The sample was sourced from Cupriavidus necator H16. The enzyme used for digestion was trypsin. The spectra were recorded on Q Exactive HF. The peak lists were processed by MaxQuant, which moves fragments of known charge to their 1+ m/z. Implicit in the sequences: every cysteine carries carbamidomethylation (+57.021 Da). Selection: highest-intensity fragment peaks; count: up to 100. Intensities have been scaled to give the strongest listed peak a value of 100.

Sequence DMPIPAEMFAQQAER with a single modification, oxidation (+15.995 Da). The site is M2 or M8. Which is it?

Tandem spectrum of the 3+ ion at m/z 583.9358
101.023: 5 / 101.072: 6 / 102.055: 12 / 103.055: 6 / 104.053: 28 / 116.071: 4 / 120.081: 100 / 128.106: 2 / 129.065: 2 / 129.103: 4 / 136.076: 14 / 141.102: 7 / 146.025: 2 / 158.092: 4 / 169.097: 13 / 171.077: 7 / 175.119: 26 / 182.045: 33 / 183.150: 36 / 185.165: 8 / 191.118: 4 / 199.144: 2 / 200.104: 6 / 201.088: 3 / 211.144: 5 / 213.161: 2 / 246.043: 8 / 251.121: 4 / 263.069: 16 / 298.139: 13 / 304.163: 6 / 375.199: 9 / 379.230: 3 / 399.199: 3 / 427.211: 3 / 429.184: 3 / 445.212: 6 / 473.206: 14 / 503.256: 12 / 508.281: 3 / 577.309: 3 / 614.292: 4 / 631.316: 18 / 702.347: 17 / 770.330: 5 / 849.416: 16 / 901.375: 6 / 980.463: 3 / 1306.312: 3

M2 is the site: DM[Oxidation]PIPAEMFAQQAER. The fragment evidence, b2 at 263.069, b4 at 473.206 and b7 at 770.330, agrees with M2 but not with M8.

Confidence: confident, 99%
Fragment matches: y1 +R at 175.119; y2 +E at 304.163; y3 +A at 375.199; y4 +Q at 503.256; y5 +Q at 631.316; y6 +A at 702.347; y7 +F at 849.416; y8 +M at 980.463; b2 +DM[Oxidation] at 263.069; b4 +PI at 473.206; b7 +PAE at 770.330; b8 +M at 901.375; y1-NH3 at 158.092; y5-NH3 at 614.292; a4 at 445.212; int(PA-CO) at 141.102; int(PA) at 169.097; int(PI-CO) at 183.150; int(AQ) at 200.104; int(AE) at 201.088; int(PI) at 211.144; int(PAE) at 298.139; int(PIPA) at 379.230; int(AQQA) at 399.199; immonium Q at 101.072; immonium E at 102.055; immonium M at 104.053; immonium F at 120.081